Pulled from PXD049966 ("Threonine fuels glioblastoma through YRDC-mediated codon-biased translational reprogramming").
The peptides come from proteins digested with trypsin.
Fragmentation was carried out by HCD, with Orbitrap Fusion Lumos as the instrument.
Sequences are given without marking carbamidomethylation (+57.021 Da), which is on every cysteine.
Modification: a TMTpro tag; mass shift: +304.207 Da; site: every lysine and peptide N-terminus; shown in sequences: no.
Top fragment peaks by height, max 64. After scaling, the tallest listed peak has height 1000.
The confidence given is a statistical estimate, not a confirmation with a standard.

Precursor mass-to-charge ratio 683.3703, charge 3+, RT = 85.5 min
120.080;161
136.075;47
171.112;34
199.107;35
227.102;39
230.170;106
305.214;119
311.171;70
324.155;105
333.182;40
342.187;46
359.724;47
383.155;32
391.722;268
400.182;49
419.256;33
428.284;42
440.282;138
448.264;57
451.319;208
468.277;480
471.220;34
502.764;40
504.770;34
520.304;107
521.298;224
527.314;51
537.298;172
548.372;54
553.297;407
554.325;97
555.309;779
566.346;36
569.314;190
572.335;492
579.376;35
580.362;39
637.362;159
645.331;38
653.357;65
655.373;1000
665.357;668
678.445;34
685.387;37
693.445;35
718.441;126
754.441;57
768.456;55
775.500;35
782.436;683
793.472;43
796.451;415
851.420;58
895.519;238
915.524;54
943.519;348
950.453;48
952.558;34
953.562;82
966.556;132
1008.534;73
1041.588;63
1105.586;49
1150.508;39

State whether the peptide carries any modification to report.
Reportable modification: yes; oxidation on M11.

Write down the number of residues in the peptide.
Its length is 12 residues.

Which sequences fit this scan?
NTYIFPPEPSM[Oxidation]K (prob. 0.99)

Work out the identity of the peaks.
120.080 (imm. F), 136.075 (imm. Y), 199.107 (PE-CO internal), 227.102 (PE internal), 305.214 (cleaved tag), 324.155 (PPE internal), 359.724 (y4-CH4SO++), 391.722 (y4++), 419.256 (b1+), 451.319 (y1+), 471.220 (FPPE internal), 504.770 (y6++), 520.304 (b2+), 521.298 (y7-CH4SO++), 553.297 (y7++), 655.373 (a3+), 665.357 (b3-H2O+), 685.387 (y3+), 718.441 (y4-CH4SO+), 768.456 (a4+), 782.436 (y4+), 796.451 (b4+), 915.524 (a5+), 943.519 (b5+), 1008.534 (y6+), 1041.588 (y7-CH4SO+), 1105.586 (y7+)